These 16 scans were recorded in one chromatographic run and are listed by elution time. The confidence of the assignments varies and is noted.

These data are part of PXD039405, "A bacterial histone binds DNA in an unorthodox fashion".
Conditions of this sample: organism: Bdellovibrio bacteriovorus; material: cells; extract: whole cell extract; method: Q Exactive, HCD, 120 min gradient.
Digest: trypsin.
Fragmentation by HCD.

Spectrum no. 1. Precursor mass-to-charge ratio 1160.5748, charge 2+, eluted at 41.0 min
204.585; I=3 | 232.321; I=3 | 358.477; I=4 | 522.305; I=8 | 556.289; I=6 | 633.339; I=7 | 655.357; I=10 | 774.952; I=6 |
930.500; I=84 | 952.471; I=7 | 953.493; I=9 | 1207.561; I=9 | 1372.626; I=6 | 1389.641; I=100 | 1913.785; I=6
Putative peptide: unidentified
Measured neutral mass: 2319.135 Da

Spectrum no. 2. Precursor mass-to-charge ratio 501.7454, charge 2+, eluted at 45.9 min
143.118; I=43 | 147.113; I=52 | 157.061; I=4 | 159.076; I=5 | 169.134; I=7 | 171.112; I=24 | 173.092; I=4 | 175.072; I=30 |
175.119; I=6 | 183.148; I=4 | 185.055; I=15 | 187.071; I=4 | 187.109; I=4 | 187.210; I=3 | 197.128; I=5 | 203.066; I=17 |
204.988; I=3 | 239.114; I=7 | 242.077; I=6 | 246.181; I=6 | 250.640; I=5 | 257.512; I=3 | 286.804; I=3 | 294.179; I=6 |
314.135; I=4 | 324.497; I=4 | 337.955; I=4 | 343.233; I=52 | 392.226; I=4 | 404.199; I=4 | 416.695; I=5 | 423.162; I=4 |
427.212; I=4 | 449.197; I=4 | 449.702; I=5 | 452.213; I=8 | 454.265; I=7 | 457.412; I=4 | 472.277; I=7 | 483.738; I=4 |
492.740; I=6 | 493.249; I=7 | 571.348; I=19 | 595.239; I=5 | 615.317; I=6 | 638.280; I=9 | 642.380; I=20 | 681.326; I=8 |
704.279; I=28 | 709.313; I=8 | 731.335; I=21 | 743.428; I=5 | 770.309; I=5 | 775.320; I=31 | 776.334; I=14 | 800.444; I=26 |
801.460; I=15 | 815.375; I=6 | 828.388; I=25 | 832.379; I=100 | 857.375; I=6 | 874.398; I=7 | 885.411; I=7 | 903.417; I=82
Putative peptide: VATTNEAFK, carrying a sodium ion in place of a proton (+21.982 Da) at an undetermined site
Match confidence: fairly confident
From protein: succinate dehydrogenase (sdhA, Q6MRQ0); Measured neutral mass: 1001.476 Da
Identified fragments: y7 (832.379) | y8 (903.417) | y1 (147.113) | a2 (143.118) | b2 (171.112) | y6 (731.335) | b6 (638.280) | y8²⁺ (452.213) | b7 (709.313) | y8-H2O (885.411) | precursor-H2O²⁺ (492.740) | y2 (294.179) | y7²⁺ (416.695) | int AT (173.092)

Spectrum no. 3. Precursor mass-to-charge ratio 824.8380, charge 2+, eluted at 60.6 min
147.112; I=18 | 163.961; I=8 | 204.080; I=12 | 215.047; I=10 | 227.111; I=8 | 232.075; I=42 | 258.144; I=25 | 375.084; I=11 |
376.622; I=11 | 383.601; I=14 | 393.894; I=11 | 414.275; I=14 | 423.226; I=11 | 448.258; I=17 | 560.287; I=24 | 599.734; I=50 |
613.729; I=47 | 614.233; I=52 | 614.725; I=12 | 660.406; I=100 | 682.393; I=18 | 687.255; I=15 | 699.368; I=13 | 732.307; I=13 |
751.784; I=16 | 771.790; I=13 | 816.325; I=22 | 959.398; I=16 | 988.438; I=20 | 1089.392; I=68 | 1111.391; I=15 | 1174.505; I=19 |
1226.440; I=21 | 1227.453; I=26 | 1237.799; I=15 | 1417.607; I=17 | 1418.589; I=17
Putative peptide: AC[Carbamidomethyl]NESQFTEHFEK, carrying a sodium ion in place of a proton (+21.982 Da) at an undetermined site
Match confidence: fairly confident
From protein: Uncharacterized protein (B9G79_15205, A0A1Z3NBF5); Measured neutral mass: 1647.661 Da
Identified fragments: b9 (1089.392) | b10²⁺ M+1 (614.233) | b10²⁺ (613.729) | b2 (232.075) | b10 M+1 (1227.453) | y2-H2O (258.144) | y4 (560.287) | precursor-NH3²⁺ (816.325) | b10 (1226.440) | y9 (1174.505) | y1 (147.112) | y11 (1417.607) | b12²⁺ (751.784) | b11²⁺ (687.255) | a2 (204.080) | y3 (423.226)

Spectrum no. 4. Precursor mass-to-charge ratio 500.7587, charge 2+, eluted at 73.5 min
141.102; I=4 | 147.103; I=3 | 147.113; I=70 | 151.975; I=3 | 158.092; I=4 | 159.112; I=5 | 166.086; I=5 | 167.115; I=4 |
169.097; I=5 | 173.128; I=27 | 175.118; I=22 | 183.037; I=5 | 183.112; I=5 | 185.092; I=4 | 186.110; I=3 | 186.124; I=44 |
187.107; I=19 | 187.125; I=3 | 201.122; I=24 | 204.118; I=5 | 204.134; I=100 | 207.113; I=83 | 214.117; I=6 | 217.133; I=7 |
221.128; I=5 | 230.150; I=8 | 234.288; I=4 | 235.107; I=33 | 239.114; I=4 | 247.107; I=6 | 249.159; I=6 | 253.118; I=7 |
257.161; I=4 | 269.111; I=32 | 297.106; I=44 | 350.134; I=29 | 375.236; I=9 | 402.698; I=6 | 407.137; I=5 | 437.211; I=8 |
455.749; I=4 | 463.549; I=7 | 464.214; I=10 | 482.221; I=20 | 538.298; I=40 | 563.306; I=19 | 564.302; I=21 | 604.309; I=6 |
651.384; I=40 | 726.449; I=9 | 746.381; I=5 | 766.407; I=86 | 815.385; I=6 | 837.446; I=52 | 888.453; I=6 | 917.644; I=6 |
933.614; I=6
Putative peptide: YADIYTVR
Match confidence: confident
Modified residues: none; Chemical formula: C46H69N11O14; Error: +0.3 ppm; From protein: DNA gyrase subunit B (gyrB, A0A150WQR5); Measured neutral mass: 999.503 Da; Cleavage: one end was not made by the enzyme
Identified fragments: y6 (766.407) | a2 (207.113) | y7 (837.446) | y5 (651.384) | y4 (538.298) | b2 (235.107) | b3 (350.134) | y1 (175.118) | y3 (375.236) | y1-NH3 (158.092) | y2-NH3 (257.161)

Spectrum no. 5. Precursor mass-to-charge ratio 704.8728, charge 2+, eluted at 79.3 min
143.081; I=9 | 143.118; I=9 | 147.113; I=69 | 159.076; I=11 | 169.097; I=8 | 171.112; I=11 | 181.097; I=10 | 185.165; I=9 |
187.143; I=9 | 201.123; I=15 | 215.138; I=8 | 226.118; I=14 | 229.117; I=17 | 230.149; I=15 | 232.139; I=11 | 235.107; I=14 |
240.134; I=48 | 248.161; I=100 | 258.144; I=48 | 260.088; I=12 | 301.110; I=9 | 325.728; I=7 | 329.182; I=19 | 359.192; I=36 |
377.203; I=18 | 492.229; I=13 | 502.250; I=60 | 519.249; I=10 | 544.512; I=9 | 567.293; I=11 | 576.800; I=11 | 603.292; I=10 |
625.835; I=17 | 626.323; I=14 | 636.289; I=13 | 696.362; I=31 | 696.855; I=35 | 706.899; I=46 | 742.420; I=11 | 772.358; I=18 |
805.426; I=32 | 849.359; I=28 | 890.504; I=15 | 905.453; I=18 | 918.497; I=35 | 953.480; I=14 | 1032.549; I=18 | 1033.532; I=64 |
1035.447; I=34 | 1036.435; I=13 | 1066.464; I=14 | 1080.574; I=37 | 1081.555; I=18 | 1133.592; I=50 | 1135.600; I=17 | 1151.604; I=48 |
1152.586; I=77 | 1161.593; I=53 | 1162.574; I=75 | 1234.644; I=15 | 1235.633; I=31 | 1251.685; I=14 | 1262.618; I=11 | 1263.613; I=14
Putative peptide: none found
Measured neutral mass: 1407.731 Da

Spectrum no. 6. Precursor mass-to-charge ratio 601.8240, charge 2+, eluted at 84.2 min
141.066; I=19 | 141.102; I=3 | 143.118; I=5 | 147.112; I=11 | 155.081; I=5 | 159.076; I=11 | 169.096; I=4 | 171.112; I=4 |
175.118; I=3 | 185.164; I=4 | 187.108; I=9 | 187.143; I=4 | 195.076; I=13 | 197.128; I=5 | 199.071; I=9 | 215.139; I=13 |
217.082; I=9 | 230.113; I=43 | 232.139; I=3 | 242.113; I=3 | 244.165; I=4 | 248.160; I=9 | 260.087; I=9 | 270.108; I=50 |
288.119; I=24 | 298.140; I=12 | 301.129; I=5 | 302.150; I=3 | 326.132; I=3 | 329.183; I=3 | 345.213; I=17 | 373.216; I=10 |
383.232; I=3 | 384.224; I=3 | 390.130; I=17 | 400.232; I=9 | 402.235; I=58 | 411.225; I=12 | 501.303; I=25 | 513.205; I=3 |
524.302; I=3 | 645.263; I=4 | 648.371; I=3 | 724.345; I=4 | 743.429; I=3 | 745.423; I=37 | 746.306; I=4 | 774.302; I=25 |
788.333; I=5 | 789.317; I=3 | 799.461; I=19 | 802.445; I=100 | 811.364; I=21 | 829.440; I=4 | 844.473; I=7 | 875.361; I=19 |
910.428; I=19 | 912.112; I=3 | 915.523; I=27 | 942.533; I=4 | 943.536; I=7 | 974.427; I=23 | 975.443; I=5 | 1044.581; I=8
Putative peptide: ASEIGPFVGPTK
Match confidence: confident
Modified residues: none; Chemical formula: C55H87N13O17; Error: -0.7 ppm; Measured neutral mass: 1201.633 Da; Cleavage: one end was not made by the enzyme
Identified fragments: y8 (802.445) | y4 (402.235) | b3-H2O (270.108) | y7 (745.423) | y9 (915.523) | y5 (501.303) | b3 (288.119) | b2-H2O (141.066) | y3 (345.213) | y1 (147.112) | b2 (159.076) | y7²⁺ (373.216) | int SE (217.082) | y2 (248.160) | int SE-H2O (199.071) | y10 (1044.581) | int IG-CO (143.118) | int GP (155.081) | int IG (171.112) | int GPF (302.150) | y6 (648.371) | y4-H2O (384.224)

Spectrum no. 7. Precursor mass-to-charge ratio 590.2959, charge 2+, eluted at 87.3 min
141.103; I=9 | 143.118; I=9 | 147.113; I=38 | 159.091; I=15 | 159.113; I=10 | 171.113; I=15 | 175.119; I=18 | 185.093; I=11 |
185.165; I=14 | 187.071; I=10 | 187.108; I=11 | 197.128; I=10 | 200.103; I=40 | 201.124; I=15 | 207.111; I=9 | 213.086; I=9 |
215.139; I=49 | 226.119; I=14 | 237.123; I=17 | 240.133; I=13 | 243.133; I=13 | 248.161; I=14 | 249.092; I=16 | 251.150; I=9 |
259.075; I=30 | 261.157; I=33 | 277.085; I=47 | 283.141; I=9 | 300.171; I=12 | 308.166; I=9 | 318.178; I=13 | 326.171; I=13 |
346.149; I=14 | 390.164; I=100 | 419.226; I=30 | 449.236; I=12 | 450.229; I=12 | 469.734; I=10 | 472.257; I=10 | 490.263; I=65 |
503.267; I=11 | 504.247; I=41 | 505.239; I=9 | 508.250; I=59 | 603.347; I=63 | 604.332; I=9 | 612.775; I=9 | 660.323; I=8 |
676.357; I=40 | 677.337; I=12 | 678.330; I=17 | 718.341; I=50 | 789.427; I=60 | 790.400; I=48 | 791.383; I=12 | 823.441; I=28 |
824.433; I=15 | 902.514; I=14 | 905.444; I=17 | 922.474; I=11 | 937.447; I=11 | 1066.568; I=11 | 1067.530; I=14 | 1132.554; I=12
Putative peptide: M[Oxidation]ELWIATGNK via the M+1 peak
Match confidence: fairly confident
Modified residues: oxidation on M1; Chemical formula: C52H83N13O16S; From protein: dITP/XTP pyrophosphatase (Bd2701, Q6MJR8); Measured neutral mass: 1178.577 Da (M+1 peak)
Identified fragments: y5 (490.263) | y6 (603.347) | y7 (789.427) | b2 (277.085) | y1 (147.113) | y2 (261.157) | b2-H2O (259.075) | y4 (419.226) | y5-NH3²⁺ (237.123) | a2 (249.092) | W immonium (159.091) | y8 (902.514) | y3 (318.178) | b3-CH4SO (326.171) | y5-H2O (472.257) | b2-CH4SO (213.086)

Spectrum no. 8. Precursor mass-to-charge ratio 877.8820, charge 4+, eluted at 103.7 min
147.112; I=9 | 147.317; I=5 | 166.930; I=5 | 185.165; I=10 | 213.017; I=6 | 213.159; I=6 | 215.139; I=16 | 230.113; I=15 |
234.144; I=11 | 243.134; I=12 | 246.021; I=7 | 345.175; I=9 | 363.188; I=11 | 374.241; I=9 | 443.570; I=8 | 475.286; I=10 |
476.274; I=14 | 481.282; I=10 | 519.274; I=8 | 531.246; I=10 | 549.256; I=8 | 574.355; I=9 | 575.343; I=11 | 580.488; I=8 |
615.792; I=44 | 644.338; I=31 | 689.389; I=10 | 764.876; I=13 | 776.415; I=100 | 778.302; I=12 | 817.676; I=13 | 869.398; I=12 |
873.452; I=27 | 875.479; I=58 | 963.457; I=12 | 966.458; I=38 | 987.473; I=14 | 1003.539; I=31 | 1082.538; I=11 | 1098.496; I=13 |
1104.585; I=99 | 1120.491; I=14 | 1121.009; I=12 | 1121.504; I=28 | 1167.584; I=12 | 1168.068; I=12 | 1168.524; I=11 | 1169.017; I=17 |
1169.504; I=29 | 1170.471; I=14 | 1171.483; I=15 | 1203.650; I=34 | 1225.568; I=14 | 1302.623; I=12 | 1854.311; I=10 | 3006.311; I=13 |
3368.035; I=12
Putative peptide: YGTEFSEGSVNPPASVKDDEGN[Deamidated]EMEM[Oxidation]DVIESK via the M+1 peak
Match confidence: fairly confident
Modified residues: deamidation on N22 and oxidation on M26; Chemical formula: C146H223N35O61S2; From protein: Uncharacterized protein (B9G79_07195, A0A1Z3N7B4); Measured neutral mass: 3507.499 Da (M+1 peak)
Identified fragments: y8 (966.458) | y21²⁺ (1169.017) | b11 (1171.483) | y20²⁺ (1120.491) | y4 (476.274) | y22³⁺ (817.676) | y5 (575.343) | y3 (363.188) | y2 (234.144) | y1 (147.112) | y3-H2O (345.175) | y9²⁺ (549.256)

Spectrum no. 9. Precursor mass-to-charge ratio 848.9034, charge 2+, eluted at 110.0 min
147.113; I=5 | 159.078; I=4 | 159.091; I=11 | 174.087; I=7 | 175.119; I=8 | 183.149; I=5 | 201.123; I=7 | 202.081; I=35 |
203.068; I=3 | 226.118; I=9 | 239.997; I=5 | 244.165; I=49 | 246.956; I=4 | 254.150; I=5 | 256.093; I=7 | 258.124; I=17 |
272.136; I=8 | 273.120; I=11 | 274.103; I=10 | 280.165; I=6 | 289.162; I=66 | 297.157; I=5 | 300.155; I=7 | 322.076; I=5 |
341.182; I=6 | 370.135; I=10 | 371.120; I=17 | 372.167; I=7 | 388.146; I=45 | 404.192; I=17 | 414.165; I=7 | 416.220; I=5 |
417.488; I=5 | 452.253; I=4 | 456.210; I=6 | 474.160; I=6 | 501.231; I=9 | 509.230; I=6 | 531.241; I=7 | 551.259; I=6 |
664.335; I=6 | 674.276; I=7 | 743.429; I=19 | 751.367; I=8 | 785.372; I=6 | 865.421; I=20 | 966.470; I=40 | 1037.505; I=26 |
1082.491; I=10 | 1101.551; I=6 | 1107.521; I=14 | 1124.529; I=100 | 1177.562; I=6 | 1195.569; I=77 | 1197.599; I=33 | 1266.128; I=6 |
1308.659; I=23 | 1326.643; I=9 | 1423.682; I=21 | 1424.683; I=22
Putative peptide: NSADLASATNSLFDNR via the M+1 peak
Match confidence: confident
Modified residues: none; Chemical formula: C69H110N22O28; From protein: HAS ABC exporter outer membrane component (has, Q6MKZ8); Measured neutral mass: 1695.792 Da (M+1 peak)
Identified fragments: y10 (1124.529) | y11 (1195.569) | y2 (289.162) | b4 (388.146) | y8 (966.470) | b2 (202.081) | y9 (1037.505) | y12 (1308.659) | y13 M+1 (1424.683) | y13 (1423.682) | y7 (865.421) | y3 (404.192) | b4-NH3 (371.120) | y10-NH3 (1107.521) | b3 (273.120) | int SAD (274.103) | b4-H2O (370.135) | b5 (501.231) | y6 (751.367) | y1 (175.119) | y2-NH3 (272.136) | a2 (174.087) | int ADL (300.155) | b3-NH3 (256.093) | int SL (201.123) | y5 (664.335) | y11-H2O (1177.562) | y4 (551.259) | int SA (159.078)

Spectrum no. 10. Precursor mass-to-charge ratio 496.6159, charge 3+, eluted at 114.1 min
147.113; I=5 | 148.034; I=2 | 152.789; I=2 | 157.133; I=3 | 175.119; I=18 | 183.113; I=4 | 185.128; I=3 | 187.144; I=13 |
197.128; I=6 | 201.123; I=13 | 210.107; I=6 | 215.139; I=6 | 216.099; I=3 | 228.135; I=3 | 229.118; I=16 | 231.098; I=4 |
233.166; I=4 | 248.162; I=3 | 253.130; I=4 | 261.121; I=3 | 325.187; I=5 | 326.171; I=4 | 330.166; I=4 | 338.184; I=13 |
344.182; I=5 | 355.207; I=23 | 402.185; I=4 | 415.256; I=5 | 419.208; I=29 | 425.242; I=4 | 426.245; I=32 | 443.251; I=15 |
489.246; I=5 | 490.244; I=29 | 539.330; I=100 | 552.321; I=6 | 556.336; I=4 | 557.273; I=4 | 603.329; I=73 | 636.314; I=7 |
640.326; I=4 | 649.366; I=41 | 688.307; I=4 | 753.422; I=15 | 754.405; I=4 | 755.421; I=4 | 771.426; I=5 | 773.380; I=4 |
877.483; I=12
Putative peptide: LTEVLNTIIAPM[Oxidation]R via the M+1 peak
Match confidence: confident
Modified residues: oxidation on M12; Chemical formula: C65H115N17O20S; From protein: Tryptophan--tRNA ligase (B9G79_15805, A0A1Z3NBT5); Measured neutral mass: 1486.826 Da (M+1 peak)
Identified fragments: y5-CH4SO (539.330) | y5 (603.329) | y4-CH4SO (426.245) | y4 (490.244) | y3 (419.208) | y3-CH4SO (355.207) | y1 (175.119) | int EV (229.118) | b4 (443.251) | b7-H2O (753.422) | a2 (187.144) | int EV-CO (201.123) | b2-H2O (197.128) | b2 (215.139) | y3²⁺ (210.107) | b7 (771.426) | b3 (344.182) | a4 (415.256) | b7-NH3 (754.405) | y3-NH3 (402.185) | b5 (556.336) | int TE (231.098) | b4-H2O (425.242) | b3-H2O (326.171) | int TEV (330.166) | int IA-CO (157.133) | int LN (228.135) | int IA (185.128) | int NT (216.099)

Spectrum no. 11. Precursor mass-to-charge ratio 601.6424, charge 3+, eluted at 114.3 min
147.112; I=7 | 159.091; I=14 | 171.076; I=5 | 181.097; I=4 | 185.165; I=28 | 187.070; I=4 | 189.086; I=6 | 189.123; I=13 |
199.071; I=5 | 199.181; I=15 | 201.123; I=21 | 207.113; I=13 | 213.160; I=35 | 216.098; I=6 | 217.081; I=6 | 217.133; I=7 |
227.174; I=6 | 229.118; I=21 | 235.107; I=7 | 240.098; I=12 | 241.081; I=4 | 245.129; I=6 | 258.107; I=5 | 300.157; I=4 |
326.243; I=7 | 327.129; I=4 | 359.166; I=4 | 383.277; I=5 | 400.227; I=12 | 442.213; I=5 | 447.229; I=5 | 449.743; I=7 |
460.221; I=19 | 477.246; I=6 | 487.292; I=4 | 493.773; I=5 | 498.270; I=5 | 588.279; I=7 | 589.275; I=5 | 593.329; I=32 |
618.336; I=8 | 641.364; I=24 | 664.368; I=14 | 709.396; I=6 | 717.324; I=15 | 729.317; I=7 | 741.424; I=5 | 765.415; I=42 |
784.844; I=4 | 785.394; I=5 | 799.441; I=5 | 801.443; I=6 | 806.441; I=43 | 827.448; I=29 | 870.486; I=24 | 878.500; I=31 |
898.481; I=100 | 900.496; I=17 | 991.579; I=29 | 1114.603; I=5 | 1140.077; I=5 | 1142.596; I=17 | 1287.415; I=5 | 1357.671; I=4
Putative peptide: IIREEWAPFSQQEVA
Match confidence: confident
Modified residues: none; Chemical formula: C82H123N21O25; Error: +3.0 ppm; From protein: L,D-TPase catalytic domain-containing protein (B9G79_13260, A0A1Z3NAG1); Measured neutral mass: 1801.905 Da; Cleavage: one end was not made by the enzyme
Identified fragments: b7 (898.481) | b6 (827.448) | b5 (641.364) | a7 (870.486) | int PFSQ (460.221) | b9 (1142.596) | a2 (199.181) | int PFSQQE (717.324) | W immonium (159.091) | y2 (189.123) | int PFSQQ (588.279) | b7²⁺ (449.743) | b2 (227.174) | a9 (1114.603) | b3 (383.277) | b8²⁺ (498.270) | y3-H2O (300.157)

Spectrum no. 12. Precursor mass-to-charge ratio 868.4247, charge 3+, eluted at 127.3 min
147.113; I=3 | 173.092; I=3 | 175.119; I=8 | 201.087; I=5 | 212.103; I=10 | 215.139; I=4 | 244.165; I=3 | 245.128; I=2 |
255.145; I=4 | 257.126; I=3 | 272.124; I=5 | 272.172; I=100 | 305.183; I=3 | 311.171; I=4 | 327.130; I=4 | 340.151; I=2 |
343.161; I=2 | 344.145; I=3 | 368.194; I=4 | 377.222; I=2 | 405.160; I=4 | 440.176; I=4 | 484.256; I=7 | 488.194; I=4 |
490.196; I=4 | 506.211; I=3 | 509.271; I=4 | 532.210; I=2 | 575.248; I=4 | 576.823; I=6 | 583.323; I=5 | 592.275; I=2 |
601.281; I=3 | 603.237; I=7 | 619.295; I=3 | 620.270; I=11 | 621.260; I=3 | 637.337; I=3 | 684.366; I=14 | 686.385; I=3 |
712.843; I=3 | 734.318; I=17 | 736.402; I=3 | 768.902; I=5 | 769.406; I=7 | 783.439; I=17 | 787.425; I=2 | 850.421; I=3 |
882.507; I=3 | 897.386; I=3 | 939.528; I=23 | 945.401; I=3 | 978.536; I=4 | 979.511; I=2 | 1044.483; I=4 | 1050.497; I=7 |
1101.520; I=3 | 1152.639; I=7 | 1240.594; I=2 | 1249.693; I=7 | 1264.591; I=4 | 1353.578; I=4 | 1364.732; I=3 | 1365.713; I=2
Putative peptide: AEAANYPFC[Carbamidomethyl]TIDPNVGVVTVPDPR via the M+1 peak
Match confidence: confident
Modified residues: carbamidomethylation on C9; Chemical formula: C115H176N30O37S; From protein: Ribosome-binding ATPase YchF (ychF, A0A1Z3N6N9); Measured neutral mass: 2602.252 Da (M+1 peak)
Identified fragments: y2 (272.172) | y9 (939.528) | int PFC[Carbamidomethyl]TID (734.318) | y7 (783.439) | y6 (684.366) | b6 (620.270) | int PN (212.103) | y1 (175.119) | y4 (484.256) | y12 (1249.693) | y11 (1152.639) | b6-NH3 (603.237) | y11²⁺ (576.823) | b3 (272.124) | b2 (201.087) | y5 (583.323) | int PNV (311.171) | b5-NH3 (440.176) | int PFC[Carbamidomethyl] (405.160) | int TI (215.139) | b12 (1353.578) | y2-NH3 (255.145) | int DPN (327.130) | int C[Carbamidomethyl]TID (490.196) | int PNVG (368.194) | y8 (882.507) | a2 (173.092) | int AAN (257.126) | int PFC[Carbamidomethyl]TI (619.295) | int PFC[Carbamidomethyl]T (506.211) | a6 (592.275) | b4 (343.161) | int PF (245.128)

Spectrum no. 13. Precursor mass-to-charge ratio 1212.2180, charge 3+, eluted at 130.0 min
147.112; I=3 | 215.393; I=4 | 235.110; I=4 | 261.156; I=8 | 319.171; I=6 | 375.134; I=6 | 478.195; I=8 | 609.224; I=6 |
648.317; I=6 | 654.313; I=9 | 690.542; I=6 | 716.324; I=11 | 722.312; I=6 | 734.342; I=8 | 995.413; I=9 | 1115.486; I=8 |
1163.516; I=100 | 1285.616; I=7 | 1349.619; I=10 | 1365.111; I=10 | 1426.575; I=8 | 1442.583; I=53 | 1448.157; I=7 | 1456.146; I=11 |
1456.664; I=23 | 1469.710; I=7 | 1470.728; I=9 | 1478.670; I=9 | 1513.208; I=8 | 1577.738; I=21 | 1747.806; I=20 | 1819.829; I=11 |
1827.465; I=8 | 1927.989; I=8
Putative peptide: AMGDYAIALNEWAASRDELIPDDTSSADYTENK via the M+2 peak
Match confidence: tentative
Other contenders: AMGDYAIALN[Deamidated]EWAASRDELIPDDTSSADYTENK via the M+1 peak, doubtful
The 1 Da shift has two readings: isotope or deamidation.
From protein: Outer membrane efflux protein (tolC, Q6MP65); Measured neutral mass: 3633.632 Da (M+2 peak)
Identified fragments under the best match: y13 (1442.583) | y26²⁺ (1456.146) | y5 (654.313) | y2 (261.156) | y10 (1115.486) | b7 (722.312) | b6 (609.224) | b4 (375.134) | y1 (147.112)

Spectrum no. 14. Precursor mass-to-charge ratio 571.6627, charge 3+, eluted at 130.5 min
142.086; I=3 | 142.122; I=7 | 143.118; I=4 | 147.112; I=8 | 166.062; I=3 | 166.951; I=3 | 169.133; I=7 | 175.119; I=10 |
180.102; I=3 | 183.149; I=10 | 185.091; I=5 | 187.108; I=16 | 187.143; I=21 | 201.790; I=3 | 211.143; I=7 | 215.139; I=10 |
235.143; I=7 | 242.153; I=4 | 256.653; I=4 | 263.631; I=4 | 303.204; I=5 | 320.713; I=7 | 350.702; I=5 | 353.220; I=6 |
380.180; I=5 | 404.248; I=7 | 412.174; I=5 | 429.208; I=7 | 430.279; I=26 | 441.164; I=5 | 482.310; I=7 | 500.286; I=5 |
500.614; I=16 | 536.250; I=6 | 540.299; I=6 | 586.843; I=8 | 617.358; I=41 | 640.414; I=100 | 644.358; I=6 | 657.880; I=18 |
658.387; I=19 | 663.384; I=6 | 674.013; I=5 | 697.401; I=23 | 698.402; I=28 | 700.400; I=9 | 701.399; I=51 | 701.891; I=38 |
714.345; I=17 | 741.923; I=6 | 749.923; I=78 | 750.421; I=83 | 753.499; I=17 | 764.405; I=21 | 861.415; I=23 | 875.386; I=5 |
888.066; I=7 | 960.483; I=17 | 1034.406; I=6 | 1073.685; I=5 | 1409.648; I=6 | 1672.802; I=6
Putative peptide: K[Carboxymethyl]NQLGDFVLPIAAIR
Match confidence: leaning
Measured neutral mass: 1711.966 Da
Identified fragments: y6 (640.414) | y13-NH3²⁺ (698.402) | y4 (430.279) | b7 (861.415) | b6 (714.345) | b8 (960.483) | y7 (753.499) | y1 (175.119) | y6²⁺ (320.713) | b3 (429.208) | int PIAA (353.220)

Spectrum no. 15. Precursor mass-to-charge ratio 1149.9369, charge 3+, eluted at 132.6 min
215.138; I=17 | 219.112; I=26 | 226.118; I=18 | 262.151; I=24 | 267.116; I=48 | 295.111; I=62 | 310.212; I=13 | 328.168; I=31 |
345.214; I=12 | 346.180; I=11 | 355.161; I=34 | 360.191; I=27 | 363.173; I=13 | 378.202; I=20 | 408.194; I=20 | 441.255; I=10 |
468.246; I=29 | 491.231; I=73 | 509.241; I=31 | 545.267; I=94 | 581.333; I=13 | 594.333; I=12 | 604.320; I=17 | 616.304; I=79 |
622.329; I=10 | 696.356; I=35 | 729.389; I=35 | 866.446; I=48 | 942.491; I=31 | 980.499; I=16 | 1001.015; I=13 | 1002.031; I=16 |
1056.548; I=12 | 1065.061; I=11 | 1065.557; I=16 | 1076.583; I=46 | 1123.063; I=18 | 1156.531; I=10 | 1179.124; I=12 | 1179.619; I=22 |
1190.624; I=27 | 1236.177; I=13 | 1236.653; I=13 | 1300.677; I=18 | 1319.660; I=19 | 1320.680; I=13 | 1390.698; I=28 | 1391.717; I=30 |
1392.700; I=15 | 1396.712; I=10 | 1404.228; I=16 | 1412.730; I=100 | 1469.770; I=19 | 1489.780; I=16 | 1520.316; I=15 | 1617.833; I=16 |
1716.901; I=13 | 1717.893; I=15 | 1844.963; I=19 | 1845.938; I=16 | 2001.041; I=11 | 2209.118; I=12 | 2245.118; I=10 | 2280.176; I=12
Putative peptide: YMLTLPQELLDQGVQVQVAENPIHLAPGESR via the M+2 peak
Match confidence: fairly confident
Other contenders: YMLTLPQELLDQ[Deamidated]GVQVQVAENPIHLAPGESR via the M+1 peak, doubtful
The 1 Da shift has two readings: isotope or deamidation.
Modified residues: none; Chemical formula: C152H245N41O48S; From protein: Iron-sulfur cluster-binding protein (Bd2614, Q6MK02); Measured neutral mass: 3446.789 Da (M+2 peak)
Identified fragments under the best match: y26²⁺ (1412.730) | y5 (545.267) | y6 (616.304) | b4-H2O (491.231) | b2 (295.111) | y8 (866.446) | a2 (267.116) | y10 (1076.583) | int PQELLD (696.356) | y7 (729.389) | int PQE (355.161) | b4 (509.241) | int MLT-H2O (328.168) | int LPQE (468.246) | y13 (1390.698) | y11 (1190.624) | y2 (262.151) | y22²⁺ M+1 (1179.619) | b3 (408.194) | y12 (1319.660) | y17 (1844.963) | int PQ (226.118) | b5-H2O (604.320) | int LT (215.138) | y14 (1489.780) | y15 (1617.833) | y26-NH3²⁺ (1404.228) | y20²⁺ M+1 (1065.557) | y16 M+1 (1717.893) | y16 (1716.901) | y20-NH3²⁺ (1056.548) | y22²⁺ (1179.124) | a5 (594.333) | y19 (2001.041) | int MLT (346.180) | y20²⁺ (1065.061) | b5 (622.329)

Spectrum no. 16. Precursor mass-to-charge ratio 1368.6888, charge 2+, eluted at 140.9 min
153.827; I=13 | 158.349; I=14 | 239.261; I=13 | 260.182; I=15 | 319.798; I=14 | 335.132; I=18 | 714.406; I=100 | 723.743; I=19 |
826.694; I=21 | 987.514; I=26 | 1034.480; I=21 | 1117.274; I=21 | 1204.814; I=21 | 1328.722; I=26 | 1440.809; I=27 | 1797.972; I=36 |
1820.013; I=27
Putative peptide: YDATGGMGGQPFILNIISADPVELEK via the M+1 peak
Match confidence: tentative
Measured neutral mass: 2735.363 Da (M+1 peak)
Identified fragments: y6 (714.406) | y16 (1797.972) | y13 (1440.809) | y9 (987.514)